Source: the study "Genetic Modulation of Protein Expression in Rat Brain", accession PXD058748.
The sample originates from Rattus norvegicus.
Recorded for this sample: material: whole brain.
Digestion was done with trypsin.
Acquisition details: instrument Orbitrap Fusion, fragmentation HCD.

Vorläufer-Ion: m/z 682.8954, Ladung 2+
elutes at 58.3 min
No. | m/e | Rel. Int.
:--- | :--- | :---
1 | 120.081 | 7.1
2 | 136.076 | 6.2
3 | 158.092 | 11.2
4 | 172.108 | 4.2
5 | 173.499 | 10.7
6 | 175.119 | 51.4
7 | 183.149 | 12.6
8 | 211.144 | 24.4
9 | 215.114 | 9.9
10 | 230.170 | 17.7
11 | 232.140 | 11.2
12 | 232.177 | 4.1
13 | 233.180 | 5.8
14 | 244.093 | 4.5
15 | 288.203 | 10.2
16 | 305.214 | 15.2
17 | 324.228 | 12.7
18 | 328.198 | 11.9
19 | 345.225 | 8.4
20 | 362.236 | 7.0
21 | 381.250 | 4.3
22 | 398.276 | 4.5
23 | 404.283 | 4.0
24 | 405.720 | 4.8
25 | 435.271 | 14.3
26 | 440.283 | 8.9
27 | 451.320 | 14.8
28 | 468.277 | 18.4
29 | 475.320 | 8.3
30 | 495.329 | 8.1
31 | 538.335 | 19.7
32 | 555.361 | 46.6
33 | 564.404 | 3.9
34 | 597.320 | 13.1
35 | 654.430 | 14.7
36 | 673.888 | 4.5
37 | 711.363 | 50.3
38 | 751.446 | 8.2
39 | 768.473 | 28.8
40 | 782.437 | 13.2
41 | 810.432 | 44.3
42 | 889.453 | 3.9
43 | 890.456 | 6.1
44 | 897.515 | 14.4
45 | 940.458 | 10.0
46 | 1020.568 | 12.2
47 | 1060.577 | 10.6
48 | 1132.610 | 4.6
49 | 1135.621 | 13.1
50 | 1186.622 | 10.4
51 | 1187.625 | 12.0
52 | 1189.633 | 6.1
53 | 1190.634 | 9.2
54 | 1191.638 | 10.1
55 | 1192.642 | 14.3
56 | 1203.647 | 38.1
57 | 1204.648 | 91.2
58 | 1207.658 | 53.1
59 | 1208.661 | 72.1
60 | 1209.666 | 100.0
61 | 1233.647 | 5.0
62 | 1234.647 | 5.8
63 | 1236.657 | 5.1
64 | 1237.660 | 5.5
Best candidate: (tmtpro)-YENVPLIGR
Assignment confidence: 99%
Mods: a TMTpro tag on the N-terminus | Neutral mass: 1363.776 Da
Matched peaks:
mz,ion
175.119,y1
232.140,y2
345.225,y3
555.361,y5
654.430,y6
768.473,y7
897.515,y8
468.277,b1
597.320,b2
711.363,b3
810.432,b4
1020.568,b6
158.092,y1-NH3
215.114,y2-NH3
328.198,y3-NH3
538.335,y5-NH3
751.446,y7-NH3
890.456,b5-NH3
440.283,a1
782.437,a4
673.888,precursor-H2O^2
324.228,int. PLI
381.250,int. PLIG
136.076,imm Y
305.214,whole tag